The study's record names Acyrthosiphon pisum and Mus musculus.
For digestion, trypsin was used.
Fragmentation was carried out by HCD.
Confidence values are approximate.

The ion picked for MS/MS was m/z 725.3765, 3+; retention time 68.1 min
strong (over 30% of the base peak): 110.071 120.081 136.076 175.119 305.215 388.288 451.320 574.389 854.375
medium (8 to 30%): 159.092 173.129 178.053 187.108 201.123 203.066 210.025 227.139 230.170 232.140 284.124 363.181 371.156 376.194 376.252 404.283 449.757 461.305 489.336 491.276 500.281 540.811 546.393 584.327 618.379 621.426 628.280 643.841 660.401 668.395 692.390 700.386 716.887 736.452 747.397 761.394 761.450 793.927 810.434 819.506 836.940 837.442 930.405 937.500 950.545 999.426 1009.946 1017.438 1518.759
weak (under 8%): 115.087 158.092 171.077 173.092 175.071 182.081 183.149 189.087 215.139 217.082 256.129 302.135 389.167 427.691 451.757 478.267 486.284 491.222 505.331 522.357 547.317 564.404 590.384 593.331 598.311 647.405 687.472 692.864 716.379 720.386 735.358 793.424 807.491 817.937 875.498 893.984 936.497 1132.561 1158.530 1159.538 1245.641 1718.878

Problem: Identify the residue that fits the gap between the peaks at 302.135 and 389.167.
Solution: They sit 87.032 apart, and that matches serine (S) (residue mass 87.032).

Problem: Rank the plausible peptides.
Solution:
#1 DSVSLSWLK[+304.2071]PEHDGGSR [almost certain]

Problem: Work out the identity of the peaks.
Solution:
110.071,immonium H
158.092,y1-NH3
159.092,immonium W
175.071,a2
175.119,y1
203.066,b2
284.124,b3-H2O
302.135,b3
305.215,whole tag
371.156,b4-H2O
376.194,y4
389.167,b4
427.691,y8 2+
491.222,y5
628.280,y6
643.841,y9 2+
700.386,y10 2+
793.424,y11 2+
793.927,y11 2+ M+1
819.506,SWLK[+304.2071] internal
836.940,y12 2+
837.442,y12 2+ M+1
854.375,y8

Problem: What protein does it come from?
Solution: Titin (Ttn, A2ASS6, Mus musculus), residues 28178 to 28194.

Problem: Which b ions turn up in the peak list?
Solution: b2, b3 and b4.

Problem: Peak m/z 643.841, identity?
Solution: At m/z 643.841: y9 2+, corresponding to the last 9 residues (KPEHDGGSR), charge 2+.

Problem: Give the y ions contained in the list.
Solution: y1, y4, y5, y6, y8, y9, y10, y11 and y12.